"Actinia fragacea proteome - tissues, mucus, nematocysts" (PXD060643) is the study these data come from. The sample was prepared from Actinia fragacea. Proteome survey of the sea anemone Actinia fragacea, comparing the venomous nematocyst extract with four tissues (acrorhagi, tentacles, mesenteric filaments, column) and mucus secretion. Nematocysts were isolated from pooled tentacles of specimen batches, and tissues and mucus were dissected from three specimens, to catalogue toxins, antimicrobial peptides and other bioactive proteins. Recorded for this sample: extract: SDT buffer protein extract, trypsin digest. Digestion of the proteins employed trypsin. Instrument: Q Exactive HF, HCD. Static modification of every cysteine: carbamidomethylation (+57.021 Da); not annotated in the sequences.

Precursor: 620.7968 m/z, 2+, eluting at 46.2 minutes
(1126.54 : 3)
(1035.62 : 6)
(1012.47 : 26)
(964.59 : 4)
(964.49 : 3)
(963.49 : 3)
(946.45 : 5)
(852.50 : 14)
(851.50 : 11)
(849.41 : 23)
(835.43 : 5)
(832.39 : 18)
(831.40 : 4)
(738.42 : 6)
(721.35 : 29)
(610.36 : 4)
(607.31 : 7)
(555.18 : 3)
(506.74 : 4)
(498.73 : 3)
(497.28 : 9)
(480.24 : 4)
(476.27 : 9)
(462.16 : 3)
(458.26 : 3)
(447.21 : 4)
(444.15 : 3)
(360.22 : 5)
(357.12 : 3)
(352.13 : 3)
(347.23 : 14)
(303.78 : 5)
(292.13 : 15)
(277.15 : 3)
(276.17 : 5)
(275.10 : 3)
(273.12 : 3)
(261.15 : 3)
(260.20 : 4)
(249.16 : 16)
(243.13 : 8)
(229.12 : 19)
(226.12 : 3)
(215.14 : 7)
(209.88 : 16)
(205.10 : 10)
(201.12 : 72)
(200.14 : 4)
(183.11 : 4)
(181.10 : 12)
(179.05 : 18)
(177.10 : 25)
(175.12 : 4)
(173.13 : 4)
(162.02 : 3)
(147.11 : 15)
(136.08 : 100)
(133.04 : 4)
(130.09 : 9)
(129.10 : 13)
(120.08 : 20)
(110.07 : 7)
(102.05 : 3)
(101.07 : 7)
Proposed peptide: DLYQNMESIK, confident, 99%
PTMs: none
Elemental formula: C53H85N13O19S
Theoretical neutral mass: 1239.5805 Da
Precursor error: -1.2 ppm
Matched intensity: 61%
Backbone bonds with an ion: 8 of 9
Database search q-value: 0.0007
Precursor neutral mass: 1239.579 Da
Ion assignments:
  136.08 Imm-Y
  201.12 a2
  721.35 y6
  1012.47 y8
  849.41 y7
  229.12 b2
  832.39 y7-NH3
  249.16 LY-CO internal
  147.11 y1
  292.13 YQ internal
  347.23 y3
  129.10 y1-H2O
  476.27 y4
  130.09 y1-NH3
  607.31 y5
  101.07 Imm-Q
  831.40 y7-H2O
  506.74 y8²⁺
  260.20 y2
  458.26 y4-H2O
  277.15 LY internal
  102.05 Imm-E
  462.16 NMES internal